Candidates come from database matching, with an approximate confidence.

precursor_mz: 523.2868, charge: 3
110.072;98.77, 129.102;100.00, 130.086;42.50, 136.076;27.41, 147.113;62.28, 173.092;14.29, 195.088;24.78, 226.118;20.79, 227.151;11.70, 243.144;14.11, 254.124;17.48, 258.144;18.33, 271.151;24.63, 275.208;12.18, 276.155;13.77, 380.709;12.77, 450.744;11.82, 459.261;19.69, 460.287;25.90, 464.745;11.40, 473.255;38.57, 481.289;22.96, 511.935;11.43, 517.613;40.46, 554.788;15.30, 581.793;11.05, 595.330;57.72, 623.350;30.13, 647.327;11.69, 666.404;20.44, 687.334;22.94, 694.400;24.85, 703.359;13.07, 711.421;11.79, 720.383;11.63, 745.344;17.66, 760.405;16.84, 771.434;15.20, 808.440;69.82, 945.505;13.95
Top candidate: NRPINVNHYANKK
Match probability: 0.99
Elemental formula: C68H110N24O19; Monoisotopic mass: 1566.8379 Da; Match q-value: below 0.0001
Marked peaks: 110.072 (immonium H); 129.102 (y(1)-18); 130.086 (y(1)-17); 136.076 (immonium Y); 147.113 (y(1)); 243.144 (internal NK); 254.124 (b(2)-17); 271.151 (b(2)); 275.208 (y(2)); 380.709 (y(6)(2+)); 460.287 (y(4)); 464.745 (b(8)-17(2+)); 473.255 (b(8)(2+)); 481.289 (b(4)); 517.613 (parent-17(3+)); 554.788 (b(9)(2+)); 581.793 (b(10)-17(2+)); 595.330 (b(5)); 623.350 (y(5)); 647.327 (b(11)(2+)); 666.404 (a(6)); 694.400 (b(6)); 760.405 (y(6)); 808.440 (b(7)); 945.505 (b(8))

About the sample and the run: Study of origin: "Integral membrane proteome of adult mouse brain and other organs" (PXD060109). Taxon: Mus musculus. The digesting enzyme was trypsin.